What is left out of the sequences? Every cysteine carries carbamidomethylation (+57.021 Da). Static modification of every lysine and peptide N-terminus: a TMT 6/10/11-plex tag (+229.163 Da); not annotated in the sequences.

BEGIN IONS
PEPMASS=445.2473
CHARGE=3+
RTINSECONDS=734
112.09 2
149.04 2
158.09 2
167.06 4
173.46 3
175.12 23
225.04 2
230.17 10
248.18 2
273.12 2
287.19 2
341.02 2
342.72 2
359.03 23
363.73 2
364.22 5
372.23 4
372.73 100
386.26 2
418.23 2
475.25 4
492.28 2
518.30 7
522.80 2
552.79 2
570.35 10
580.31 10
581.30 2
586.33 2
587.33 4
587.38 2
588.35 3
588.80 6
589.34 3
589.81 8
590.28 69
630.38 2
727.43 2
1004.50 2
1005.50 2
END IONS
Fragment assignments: y1 = 175.12; y4++ = 372.73; b1 = 287.19; b2 = 418.23; b3 = 475.25; b4 = 590.28; b6++ = 522.80; b7++ = 580.31; y1-NH3 = 158.09; y2-NH3 = 273.12; y3-NH3 = 630.38; y4-NH3 = 727.43; y4-NH3++ = 364.22; internal DPK = 570.35; imm(R-NH3) = 112.09; whole tag = 230.17
Matches:
1) GMGDPKN[Deamidated]R (prob. 0.99)
Elemental formula: C50[13C]8H98N14[15N]2O17S
Protein: A-kinase anchor protein 3 (AKAP3, O75969)
Protein positions: 411-418
Neutral mass: 1332.720 Da

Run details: Sample organism: Homo sapiens. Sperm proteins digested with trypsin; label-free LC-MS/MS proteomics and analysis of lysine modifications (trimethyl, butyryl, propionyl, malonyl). Experimental condition: material: sperm from semen; clinical group: normal. Protease used: trypsin. The fragmentation method was HCD, and the measurements were made on Orbitrap Fusion.